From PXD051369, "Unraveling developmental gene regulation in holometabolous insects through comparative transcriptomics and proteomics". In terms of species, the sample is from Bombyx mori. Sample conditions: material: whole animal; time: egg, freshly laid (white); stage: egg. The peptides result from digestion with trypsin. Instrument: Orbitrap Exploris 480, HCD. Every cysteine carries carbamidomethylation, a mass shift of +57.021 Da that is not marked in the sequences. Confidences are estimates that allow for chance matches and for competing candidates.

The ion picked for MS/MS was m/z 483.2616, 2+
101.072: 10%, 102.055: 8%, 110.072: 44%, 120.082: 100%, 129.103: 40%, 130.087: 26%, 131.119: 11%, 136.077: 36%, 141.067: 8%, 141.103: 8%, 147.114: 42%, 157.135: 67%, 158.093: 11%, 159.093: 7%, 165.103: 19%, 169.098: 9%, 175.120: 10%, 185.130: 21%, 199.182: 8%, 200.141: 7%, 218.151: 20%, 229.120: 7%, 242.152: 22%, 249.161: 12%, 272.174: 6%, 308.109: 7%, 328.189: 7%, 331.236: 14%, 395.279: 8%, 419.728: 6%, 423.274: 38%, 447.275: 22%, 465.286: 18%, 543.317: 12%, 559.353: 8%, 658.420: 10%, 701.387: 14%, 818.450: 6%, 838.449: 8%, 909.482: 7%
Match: FCVEVLAK
Estimated confidence: 0.99
Formula: C44H72N10O12S | Error: +3.6 ppm | Intensity explained: 40% | Bonds covered: 6 of 7 | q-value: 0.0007 | Stretches of unproven order: E4-V5
What each peak is:
m/z 147.11: y1
m/z 218.15: y2
m/z 331.24: y3
m/z 559.35: y5
m/z 658.42: y6
m/z 818.45: y7
m/z 308.11: b2
m/z 129.10: y1-H2O
m/z 130.09: y1-NH3
m/z 200.14: y2-H2O
m/z 328.19: internal VEV
m/z 102.06: immonium E
m/z 120.08: immonium F
Apparently also in the isolation window: ALLQLAHSAPDLAK/3 at m/z 483.28, with b2 185.13, y5 543.32, y7 701.39, y8 838.45, y9 909.48